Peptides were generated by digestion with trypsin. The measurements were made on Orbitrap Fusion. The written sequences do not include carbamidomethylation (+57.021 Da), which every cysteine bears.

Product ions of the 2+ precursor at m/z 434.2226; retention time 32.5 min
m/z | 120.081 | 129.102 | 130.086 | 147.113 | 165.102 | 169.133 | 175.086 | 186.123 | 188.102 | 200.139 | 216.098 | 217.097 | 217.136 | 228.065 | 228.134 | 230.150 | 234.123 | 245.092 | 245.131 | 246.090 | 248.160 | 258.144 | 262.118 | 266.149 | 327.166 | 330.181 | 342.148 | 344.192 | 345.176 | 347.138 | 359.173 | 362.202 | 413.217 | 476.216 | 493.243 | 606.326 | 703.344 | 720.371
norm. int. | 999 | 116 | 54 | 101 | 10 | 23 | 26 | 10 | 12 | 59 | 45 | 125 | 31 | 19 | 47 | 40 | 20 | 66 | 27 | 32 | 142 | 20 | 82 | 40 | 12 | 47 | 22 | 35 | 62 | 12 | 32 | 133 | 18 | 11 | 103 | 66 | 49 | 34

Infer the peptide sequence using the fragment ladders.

Given a precursor m/z of 434.2226 and a charge of 2+, the neutral mass equals 866.431 Da.

From the C-terminus, the y series, with water plus one proton (19.018) as its origin:
y1 147.113: +128.095 = K
y2 248.160: +101.047 = T
y3 362.202: +114.042 = N
y4 493.243: +131.041 = M
y5 606.326: +113.083 = L/I
y6 720.371: +114.045 = N
The gap from the last y ion to the whole peptide (MH+) is 147.07, which corresponds to F

Answer: the peptide is FNLMNTK, with calculated mass 866.432 Da. The mass differences alone cannot distinguish L from I.

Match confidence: near certain
Assigned peaks:
y1 147.11
y2 248.16
y3 362.20
y4 493.24
y5 606.33
y6 720.37
b2 262.12
y1-H2O 129.10
y1-NH3 130.09
y2-H2O 230.15
y3-H2O 344.19
y3-NH3 345.18
y4-NH3 476.22
y6-NH3 703.34
b2-NH3 245.09
a2 234.12
int(NT-CO) 188.10
int(NL-CO) 200.14
int(NT) 216.10
int(LM-CO) 217.14
int(NL) 228.13
int(LM) 245.13
int(MN) 246.09
int(MNT) 347.14
int(NLM) 359.17
imm F 120.08